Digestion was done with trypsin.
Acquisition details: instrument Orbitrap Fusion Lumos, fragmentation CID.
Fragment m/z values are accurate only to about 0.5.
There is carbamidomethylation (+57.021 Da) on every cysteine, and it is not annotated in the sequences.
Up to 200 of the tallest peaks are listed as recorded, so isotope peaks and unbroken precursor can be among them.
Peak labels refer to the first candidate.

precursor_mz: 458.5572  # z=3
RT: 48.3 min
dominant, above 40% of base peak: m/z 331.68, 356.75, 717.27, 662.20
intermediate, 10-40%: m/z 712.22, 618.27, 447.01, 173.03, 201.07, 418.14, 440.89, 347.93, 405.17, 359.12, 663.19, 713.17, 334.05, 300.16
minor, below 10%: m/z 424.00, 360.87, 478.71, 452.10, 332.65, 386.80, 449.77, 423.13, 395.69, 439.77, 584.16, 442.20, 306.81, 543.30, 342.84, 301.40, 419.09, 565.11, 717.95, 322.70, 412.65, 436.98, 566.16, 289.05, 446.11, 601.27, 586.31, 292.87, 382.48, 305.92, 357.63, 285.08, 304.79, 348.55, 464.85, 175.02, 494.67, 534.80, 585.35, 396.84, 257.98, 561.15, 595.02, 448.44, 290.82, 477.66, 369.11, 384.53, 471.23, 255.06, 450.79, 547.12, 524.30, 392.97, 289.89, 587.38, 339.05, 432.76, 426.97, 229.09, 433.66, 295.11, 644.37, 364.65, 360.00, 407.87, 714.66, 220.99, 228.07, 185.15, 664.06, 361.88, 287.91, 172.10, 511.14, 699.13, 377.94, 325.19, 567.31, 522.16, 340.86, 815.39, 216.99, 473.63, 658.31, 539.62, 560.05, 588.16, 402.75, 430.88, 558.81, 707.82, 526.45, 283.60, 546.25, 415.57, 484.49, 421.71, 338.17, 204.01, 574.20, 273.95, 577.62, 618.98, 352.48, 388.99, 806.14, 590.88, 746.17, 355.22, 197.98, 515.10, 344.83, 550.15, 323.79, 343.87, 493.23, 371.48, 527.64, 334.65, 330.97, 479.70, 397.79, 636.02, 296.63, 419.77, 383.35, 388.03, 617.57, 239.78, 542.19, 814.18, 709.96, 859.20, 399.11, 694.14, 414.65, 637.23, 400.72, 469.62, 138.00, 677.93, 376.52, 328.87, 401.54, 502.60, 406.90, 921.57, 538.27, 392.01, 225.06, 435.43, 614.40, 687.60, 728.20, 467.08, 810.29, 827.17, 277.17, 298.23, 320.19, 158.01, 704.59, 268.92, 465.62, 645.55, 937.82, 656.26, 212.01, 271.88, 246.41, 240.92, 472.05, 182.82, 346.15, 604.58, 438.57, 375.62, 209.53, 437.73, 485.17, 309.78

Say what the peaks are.
175.02: y1+, 289.05: y2+, 418.14: y3+, 565.11: y4+, 662.20: y5+, 331.68: y5++, 395.69: y6++, 285.08: b2+, 584.16: b5+, 712.22: b6+, 356.75: b6++, 405.17: b7++, 478.71: b8++, 543.30: b9++, 347.93: b6-H2O++ or b6-NH3++, 419.09: y3+ iso1, 585.35: b5+ iso1, 663.19: y5+ iso1, 713.17: b6+ iso1

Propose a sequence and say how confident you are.
FHAVEQPFENR
Conf.: secure, 99%

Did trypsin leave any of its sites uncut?
Missed sites: 0.

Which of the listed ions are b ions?
b2, b5, b6, b7, b8 and b9.

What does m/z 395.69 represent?
The peak at m/z 395.69 is the ion y6++, which here means the last 6 residues (QPFENR), charge 2+.